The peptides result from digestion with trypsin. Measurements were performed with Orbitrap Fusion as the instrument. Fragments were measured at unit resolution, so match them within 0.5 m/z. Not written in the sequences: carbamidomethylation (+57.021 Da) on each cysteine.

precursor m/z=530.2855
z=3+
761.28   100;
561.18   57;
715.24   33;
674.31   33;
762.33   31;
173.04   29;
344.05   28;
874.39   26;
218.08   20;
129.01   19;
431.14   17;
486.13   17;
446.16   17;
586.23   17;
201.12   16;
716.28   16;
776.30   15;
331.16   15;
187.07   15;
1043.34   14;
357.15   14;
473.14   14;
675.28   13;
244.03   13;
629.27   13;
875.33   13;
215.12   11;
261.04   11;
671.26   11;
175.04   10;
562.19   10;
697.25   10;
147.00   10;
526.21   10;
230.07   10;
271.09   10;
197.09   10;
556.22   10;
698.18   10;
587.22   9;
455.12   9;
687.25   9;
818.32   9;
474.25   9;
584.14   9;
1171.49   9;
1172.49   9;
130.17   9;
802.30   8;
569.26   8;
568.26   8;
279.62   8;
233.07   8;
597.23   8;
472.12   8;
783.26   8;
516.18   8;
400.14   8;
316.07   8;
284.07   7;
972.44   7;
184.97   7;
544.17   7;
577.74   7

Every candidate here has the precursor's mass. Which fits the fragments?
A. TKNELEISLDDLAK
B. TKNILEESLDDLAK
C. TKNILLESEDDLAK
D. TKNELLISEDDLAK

Option A: TKNELEISLDDLAK.

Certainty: very strong, 99%
Fragment ions: {"y1-H2O": 129.01, "y1": 147.00, "y2": 218.08, "b2": 230.07, "a3": 316.07, "y3": 331.16, "b3": 344.05, "y4": 446.16, "b4-H2O": 455.12, "b4": 473.14, "y5-NH3": 544.17, "y5": 561.18, "y5+i": 562.19, "b5-H2O": 568.26, "b5": 586.23, "y12-H2O^2": 671.26, "y6": 674.31, "y6+i": 675.28, "a6": 687.25, "b6-H2O": 697.25, "b6": 715.24, "b6+i": 716.28, "y7": 761.28, "y7+i": 762.33, "y8": 874.39, "y8+i": 875.33}